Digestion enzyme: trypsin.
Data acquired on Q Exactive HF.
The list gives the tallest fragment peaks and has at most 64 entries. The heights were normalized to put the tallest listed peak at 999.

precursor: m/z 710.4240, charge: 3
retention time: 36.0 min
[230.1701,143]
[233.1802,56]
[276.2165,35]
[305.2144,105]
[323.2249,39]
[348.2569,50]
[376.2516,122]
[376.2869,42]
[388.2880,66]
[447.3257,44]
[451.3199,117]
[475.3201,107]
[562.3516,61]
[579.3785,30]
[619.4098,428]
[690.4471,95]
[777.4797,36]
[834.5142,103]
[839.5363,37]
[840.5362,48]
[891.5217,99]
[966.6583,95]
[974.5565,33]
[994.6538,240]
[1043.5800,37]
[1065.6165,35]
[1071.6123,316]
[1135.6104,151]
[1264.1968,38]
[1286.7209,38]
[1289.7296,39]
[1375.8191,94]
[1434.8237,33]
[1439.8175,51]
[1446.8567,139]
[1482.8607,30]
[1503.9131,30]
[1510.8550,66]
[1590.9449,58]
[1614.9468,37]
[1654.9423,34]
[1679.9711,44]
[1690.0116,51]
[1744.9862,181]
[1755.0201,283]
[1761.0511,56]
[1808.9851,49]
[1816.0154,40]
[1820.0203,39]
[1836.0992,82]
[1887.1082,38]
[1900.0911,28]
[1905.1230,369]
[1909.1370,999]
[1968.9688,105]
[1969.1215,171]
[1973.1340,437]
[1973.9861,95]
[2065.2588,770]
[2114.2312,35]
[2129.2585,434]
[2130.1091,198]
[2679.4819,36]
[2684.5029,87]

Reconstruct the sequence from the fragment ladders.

For the precursor at m/z 710.4240 in charge state 3+, the neutral mass is 2128.250 Da.

y fragments, read from the C-terminus, starting with one water and one proton (19.018):
y1 451.3199: +432.3021 = K(+304.21)
y3 619.4098: +168.0899 = a gap that fits A + P (order open)
y4 690.4471: +71.0373 = A
y5 777.4797: +87.0326 = S
y 891.5217: +114.0420 = a gap consistent with N, or G + G
y 1135.6104: +244.0887 = a gap that fits D + E, or M(+15.99) + P (order open)
y 1654.9423: +519.3319 = a gap that fits K(+304.21) + S (order open)
How far from the last y ion to MH+? 474.32 = a gap that fits A + V, or G + L/I, after taking off the terminal +304.21 (order open)

For the b series, read from the N-terminus and start from a proton (1.007):
b1 376.2516: +375.2443 = A with the terminal +304.21
b2 475.3201: +99.0685 = V
b3 562.3516: +87.0315 = S
b4 994.6538: +432.3022 = K(+304.21)
b 1439.8175: +445.1637 = a stretch of undetermined residues
b 1510.8550: +71.0375 = A
Last b ion to whole peptide (MH+, less water): 600.39 = a stretch of undetermined residues

What the steps support is (tmtpro)-AVSK(tmtpro)[244.0887][114.0420]SA[168.0899]K(tmtpro); they leave the rest open.

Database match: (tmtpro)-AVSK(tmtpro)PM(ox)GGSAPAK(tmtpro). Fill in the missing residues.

The gap of 244.0887 is PM(ox), calculated 244.088.
The gap of 114.0420 is GG, calculated 114.043.
The gap of 168.0899 is PA, calculated 168.090.
Calculated mass 2128.250 Da; observed 2128.250 Da.

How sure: 99%
Labelled peaks:
305.2144: whole tag
348.2569: a1
376.2516: b1
447.3257: a2
451.3199: y1
475.3201: b2
562.3516: b3
619.4098: y3
690.4471: y4
777.4797: y5
891.5217: y7
966.6583: a4
974.5565: y8-CH4SO
994.6538: b4
1071.6123: y9-CH4SO
1135.6104: y9
1375.8191: b9-CH4SO
1439.8175: b9
1446.8567: b10-CH4SO
1482.8607: a10
1503.9131: y10-CH4SO
1510.8550: b10
1590.9449: y11-CH4SO
1614.9468: b12-CH4SO
1654.9423: y11
1690.0116: y12-CH4SO
2129.2585: precursor